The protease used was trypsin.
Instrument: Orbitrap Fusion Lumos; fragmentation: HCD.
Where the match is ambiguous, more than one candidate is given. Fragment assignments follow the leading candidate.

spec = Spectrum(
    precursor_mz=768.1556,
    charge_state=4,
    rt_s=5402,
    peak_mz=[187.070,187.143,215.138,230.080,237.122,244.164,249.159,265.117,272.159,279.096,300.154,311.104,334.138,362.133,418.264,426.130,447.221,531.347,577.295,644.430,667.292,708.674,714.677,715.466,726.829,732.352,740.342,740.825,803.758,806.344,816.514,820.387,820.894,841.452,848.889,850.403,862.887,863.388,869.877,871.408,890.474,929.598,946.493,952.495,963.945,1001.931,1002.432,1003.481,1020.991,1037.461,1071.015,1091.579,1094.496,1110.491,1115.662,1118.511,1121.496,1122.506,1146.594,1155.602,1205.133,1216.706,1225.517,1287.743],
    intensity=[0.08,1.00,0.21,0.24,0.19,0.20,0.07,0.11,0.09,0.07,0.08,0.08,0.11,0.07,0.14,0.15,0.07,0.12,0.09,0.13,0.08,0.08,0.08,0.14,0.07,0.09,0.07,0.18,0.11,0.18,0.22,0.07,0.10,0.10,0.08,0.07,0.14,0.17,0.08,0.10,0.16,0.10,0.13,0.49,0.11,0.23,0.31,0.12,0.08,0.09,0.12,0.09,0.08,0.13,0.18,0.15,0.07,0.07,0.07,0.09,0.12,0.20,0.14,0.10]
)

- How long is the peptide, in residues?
  28 residues long.

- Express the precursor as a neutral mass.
  That works out to 3068.593 Da: (m/z − 1.00728) × 4.

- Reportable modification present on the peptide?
  None.

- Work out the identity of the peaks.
  418.264 [y4] | 531.347 [y5 +L] | 644.430 [y6 +L] | 715.466 [y7 +A] | 816.514 [y8 +T] | 929.598 [y9 +L] | 1115.662 [y11 +GE] | 1216.706 [y12 +T] | 1287.743 [y13 +A] | 1155.602 [y21 2+] | 1205.133 [y22 2+ +V] | 803.758 [y22 3+] | 841.452 [y23 3+ +I] | 890.474 [y24 3+ +F] | 952.495 [y26 3+ +GE] | 215.138 [b2 +TL] | 272.159 [b3 +G] | 1071.015 [b19 2+] | 1146.594 [y21-H2O 2+] | 187.143 [a2] | 244.164 [a3] | 187.070 [int. GE] | 300.154 [int. LGE] | 334.138 [int. GEF] | 447.221 [int. LGEF]

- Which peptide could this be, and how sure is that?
  TLGEFIVEKQHEFSHATGELTALLSAIK (prob. 0.99)

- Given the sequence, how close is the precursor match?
  The calculated m/z comes out at 768.1618, for an error of -8.1 ppm.

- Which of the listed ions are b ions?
  b2, b3 and b19.

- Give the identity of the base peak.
  m/z 187.143, ion a2, the first 2 residues (TL), charge 1+, minus CO.

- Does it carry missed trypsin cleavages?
  Missed cleavages: 1; C-terminal to K9.